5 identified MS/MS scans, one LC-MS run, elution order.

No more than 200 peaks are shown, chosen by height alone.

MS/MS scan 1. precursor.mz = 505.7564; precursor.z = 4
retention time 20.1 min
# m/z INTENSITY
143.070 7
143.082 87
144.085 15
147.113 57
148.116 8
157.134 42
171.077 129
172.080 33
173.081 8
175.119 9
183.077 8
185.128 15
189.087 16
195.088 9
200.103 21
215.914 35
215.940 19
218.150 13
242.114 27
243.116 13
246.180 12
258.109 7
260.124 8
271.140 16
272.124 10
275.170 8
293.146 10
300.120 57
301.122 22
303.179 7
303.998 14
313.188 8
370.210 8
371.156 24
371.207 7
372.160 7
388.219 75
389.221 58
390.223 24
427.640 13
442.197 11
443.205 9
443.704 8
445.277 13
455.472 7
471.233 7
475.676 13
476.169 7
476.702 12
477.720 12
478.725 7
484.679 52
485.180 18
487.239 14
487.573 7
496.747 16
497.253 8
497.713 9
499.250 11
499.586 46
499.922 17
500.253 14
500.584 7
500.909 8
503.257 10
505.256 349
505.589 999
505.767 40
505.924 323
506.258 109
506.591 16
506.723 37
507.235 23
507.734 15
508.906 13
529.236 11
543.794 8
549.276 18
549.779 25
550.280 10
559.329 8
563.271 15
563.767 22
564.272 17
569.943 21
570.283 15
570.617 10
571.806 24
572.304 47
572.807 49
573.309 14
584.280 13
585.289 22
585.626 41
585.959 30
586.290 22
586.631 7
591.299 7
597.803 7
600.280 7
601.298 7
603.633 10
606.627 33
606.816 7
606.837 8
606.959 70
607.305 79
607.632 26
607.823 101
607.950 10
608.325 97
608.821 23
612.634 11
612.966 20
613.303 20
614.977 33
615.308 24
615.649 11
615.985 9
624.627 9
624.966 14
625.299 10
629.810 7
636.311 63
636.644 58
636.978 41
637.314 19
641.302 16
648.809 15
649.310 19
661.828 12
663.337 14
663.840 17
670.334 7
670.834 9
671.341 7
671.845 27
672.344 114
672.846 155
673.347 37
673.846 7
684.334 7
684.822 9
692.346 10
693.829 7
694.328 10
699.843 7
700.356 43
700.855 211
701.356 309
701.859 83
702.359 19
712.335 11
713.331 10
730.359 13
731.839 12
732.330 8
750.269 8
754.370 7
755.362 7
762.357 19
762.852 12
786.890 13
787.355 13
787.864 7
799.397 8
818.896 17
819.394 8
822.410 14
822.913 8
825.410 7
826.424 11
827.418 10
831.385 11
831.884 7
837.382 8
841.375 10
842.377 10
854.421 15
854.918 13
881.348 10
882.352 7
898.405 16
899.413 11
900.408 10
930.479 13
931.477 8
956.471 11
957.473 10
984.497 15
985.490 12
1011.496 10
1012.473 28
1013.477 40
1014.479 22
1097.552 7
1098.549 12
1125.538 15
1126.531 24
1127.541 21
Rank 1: LAQALHEM(+15.99)REQHDAQVK (highly likely, 90%)
Cleavages seen: 10 of 16
Protein: Lamin-B1 (LMNB1, A0AAA9TNY2)
Organism: Bos taurus
Assigned peaks:
y16+++	636.311
y16+++ iso1	636.644
y1+	147.113
a2+	157.134
y16+++ iso2	636.978
y14+++	569.943
y15+++ iso1	612.966
y15+++ iso2	613.303
y12++	762.357
y16+++ iso3	637.314
y13++	818.896
y14++	854.421
b2+	185.128
y14+++ iso1	570.283
y4+	445.277
y14++ iso1	854.918
y12-CH4SO++	730.359
y2+	246.180
y12++ iso1	762.852
y11-CH4SO++	661.828
y15+++	612.634
y14+++ iso2	570.617
y11++ iso1	694.328
y11-H2O++	684.822
y1+ iso1	148.116
y13++ iso1	819.394
b3+	313.188
y11++	693.829
y7+	825.410

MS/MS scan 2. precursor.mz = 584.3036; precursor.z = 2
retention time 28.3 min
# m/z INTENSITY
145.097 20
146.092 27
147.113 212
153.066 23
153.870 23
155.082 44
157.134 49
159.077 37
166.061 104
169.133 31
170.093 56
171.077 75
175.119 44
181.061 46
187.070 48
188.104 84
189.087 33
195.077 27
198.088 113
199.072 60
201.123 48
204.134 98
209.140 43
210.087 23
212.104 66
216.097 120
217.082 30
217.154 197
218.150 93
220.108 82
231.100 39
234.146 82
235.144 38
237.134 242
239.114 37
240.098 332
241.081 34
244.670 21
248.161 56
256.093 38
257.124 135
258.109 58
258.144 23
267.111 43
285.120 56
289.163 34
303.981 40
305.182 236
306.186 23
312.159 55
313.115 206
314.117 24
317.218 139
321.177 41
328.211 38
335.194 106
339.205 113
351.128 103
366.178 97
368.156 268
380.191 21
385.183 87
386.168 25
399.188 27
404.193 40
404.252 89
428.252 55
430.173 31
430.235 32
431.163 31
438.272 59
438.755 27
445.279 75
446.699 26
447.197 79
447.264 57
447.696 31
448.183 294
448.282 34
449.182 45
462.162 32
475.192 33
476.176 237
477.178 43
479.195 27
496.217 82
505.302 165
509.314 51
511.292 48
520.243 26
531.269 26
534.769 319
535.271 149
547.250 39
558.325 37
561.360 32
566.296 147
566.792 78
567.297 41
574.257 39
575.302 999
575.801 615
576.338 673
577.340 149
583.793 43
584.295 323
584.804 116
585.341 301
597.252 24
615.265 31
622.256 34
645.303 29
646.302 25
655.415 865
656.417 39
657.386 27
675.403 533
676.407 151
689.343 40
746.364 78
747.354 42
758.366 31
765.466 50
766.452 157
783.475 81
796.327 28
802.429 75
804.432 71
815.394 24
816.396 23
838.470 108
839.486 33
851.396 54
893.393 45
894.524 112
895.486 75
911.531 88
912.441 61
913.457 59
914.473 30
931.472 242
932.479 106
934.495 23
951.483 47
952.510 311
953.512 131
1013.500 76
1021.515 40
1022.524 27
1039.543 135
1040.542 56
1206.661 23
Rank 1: QSGGYVATVGTK (almost certain, 99%)
Cleavages seen: 11 of 11
Protein: Regucalcin (RGN, Q9TTJ5)
Organism: Bos taurus
Assigned peaks:
parent-H2O++	575.302
y6+	576.338
parent-H2O++ iso1	575.801
y7+	675.403
y10+	952.510
b5-NH3+	476.176
y3+	305.182
y1+	147.113
b4-NH3+	313.115
y5+	505.302
y7+ iso1	676.407
y6+ iso1	577.340
y11+	1039.543
y10+ iso1	953.512
b2+	216.097
b2-H2O+	198.088
y8+	838.470
y4+	404.252
a2+	188.104
y9+	895.486
b2-NH3+	199.072
y2+	248.161
y11+ iso1	1040.542
b5-NH3+ iso1	477.178
b6-H2O+	574.257
b3-NH3+	256.093
y6-H2O+	558.325
b5-H2O+	475.192
b7-H2O+	645.303
y7-H2O+	657.386
b7-H2O+ iso1	646.302
b4-NH3+ iso1	314.117
int. TVG	258.144
y10-H2O+	934.495
y3+ iso1	306.186
Probable second peptide in the scan: EQQQPLQVAK [z=2] - y2+ 218.150, b2+ 258.109, y3+ 317.218, b3+ 386.168, y4+ 445.279, y6+ 655.415, y7+ 783.475, y8+ 911.531, b9+ 1022.524

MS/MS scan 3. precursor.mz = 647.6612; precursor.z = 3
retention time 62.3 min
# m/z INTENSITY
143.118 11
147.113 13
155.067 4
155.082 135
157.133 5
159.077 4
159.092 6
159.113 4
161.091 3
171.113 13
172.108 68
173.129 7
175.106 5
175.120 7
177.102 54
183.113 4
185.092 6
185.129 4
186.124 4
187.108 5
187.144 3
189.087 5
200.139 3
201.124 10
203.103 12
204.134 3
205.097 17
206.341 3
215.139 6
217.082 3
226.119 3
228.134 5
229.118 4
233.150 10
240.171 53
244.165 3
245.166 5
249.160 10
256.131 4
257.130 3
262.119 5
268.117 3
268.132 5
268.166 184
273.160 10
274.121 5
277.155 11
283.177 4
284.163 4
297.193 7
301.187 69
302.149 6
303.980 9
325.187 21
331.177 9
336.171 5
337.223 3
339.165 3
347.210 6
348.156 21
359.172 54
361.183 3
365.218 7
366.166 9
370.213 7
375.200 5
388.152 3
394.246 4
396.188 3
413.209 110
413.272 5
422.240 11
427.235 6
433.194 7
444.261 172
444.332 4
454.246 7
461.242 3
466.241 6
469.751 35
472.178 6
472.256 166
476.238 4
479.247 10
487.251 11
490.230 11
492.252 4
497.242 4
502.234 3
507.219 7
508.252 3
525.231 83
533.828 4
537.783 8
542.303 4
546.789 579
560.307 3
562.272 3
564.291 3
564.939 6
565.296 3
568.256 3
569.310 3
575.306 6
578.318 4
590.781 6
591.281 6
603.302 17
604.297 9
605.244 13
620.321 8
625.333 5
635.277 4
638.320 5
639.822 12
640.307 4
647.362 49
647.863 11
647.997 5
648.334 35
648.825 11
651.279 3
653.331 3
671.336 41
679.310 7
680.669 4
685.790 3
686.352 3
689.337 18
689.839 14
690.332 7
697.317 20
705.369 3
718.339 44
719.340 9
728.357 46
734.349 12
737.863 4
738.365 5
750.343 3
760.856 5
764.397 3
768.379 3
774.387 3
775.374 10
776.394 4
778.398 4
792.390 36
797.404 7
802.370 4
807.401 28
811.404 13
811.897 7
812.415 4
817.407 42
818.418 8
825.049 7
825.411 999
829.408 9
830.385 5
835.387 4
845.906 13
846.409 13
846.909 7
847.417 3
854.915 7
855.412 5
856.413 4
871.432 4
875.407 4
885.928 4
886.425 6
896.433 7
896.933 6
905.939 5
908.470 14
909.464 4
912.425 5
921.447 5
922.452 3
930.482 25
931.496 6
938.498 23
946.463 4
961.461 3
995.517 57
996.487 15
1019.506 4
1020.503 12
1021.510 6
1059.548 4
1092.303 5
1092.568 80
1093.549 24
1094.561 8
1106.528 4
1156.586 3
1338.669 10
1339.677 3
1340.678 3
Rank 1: VAASHHPPDRPPDPFSTL (highly likely, 90%)
Cleavages seen: 10 of 17
Protein: Nuclear factor 1 (NFIA, A0AAA9T9F8)
Organism: Bos taurus
Assigned peaks:
b13++	689.337
b6+	603.302
b13++ iso1	689.839
b15++	811.404
b16-H2O++	845.906
b16-H2O++ iso1	846.409
b2+	171.113
a2+	143.118
y2+	233.150
y12+	1338.669
b16++	854.915
b8+	797.404
b17-H2O++	896.433
b16-H2O++ iso2	846.909
y16++ iso1	886.425
b5+	466.241
a6+	575.306
b17-H2O++ iso1	896.933
y2-H2O+	215.139
y17++	921.447
b16++ iso1	855.412
b9+	912.425
y13++	738.365
b14++	737.863
y16++	885.928
b16-H2O++ iso3	847.417
y12+ iso1	1339.677
y12+ iso2	1340.678

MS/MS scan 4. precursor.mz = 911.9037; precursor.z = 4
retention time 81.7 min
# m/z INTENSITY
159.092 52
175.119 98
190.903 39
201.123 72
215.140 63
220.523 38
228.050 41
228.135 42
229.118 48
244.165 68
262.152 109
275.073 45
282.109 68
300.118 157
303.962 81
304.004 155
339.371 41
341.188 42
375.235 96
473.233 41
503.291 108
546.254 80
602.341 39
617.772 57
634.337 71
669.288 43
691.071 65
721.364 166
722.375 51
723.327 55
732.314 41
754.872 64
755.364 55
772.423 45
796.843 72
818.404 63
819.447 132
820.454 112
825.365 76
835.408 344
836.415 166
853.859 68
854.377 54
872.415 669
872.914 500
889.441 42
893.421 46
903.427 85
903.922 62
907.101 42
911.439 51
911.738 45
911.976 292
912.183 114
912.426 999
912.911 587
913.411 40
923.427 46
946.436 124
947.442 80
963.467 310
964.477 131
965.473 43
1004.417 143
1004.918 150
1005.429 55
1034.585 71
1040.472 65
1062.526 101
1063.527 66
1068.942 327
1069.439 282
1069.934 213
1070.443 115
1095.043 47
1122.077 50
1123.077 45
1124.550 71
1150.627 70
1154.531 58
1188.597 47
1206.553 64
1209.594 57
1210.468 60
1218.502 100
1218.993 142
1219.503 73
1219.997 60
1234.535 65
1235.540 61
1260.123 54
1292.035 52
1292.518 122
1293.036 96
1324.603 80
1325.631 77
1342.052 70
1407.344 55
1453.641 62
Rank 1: GGYHYYHNLETQEGGWDEPSDFVQNSMQLSR (almost certain, 99%)
Cleavages seen: 17 of 30
Protein: Ras GTPase-activating-like protein IQGAP1 (IQGAP1, A0A3Q1MIB0)
Organism: Bos taurus
Assigned peaks:
y7+	835.408
b18++	1068.942
y8+	963.467
b18++ iso1	1069.439
b18++ iso2	1069.934
y6+	721.364
y7+ iso1	836.415
int. PSD	300.118
b17++ iso1	1004.918
b17++	1004.417
y8+ iso1	964.477
y8-NH3+	946.436
b18++ iso3	1070.443
y2+	262.152
y4+	503.291
y9+	1062.526
b21++	1218.502
y1+	175.119
y3+	375.235
int. PSDFV	546.254
y8-NH3+ iso1	947.442
b14++	825.365
b13++	796.843
int. LS	201.123
y5+	634.337
b15++	853.859
int. PSD-H2O	282.109
y9+ iso1	1063.527
b10+	1234.535
y13++	754.872
b10+ iso1	1235.540
b10++	617.772
y10+	1209.594
b12-H2O++	723.327
b22++	1292.035
imm W	159.092
y8+ iso2	965.473
int. NL	228.135
y8-H2O++	473.233
b12++	732.314

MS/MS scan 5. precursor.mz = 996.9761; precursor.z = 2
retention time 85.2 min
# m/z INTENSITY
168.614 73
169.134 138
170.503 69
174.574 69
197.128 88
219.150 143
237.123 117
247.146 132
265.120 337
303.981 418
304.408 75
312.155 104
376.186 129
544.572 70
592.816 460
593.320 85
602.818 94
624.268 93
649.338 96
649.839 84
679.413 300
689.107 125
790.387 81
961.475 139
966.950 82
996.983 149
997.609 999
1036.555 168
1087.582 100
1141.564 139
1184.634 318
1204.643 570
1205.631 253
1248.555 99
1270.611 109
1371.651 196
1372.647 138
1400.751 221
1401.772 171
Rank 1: FVEVM(+15.99)TEYNEAQTLFR (highly likely, 90%)
Cleavages seen: 5 of 15
Protein: Syntaxin 2 (STX2, F1MNQ8)
Organism: Bos taurus
Assigned peaks:
y11+	1371.651
a2+	219.150
y9+	1141.564
y8-NH3+	961.475
y11+ iso1	1372.647
b2+	247.146
b3+	376.186
y10+	1270.611

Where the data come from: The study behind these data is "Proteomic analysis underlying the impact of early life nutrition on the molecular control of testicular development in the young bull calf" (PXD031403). The sample is from Bos taurus. The sample: material: testes parenchyma. The protease used was trypsin. Spectra were acquired by HCD fragmentation; the instrument was Q Exactive.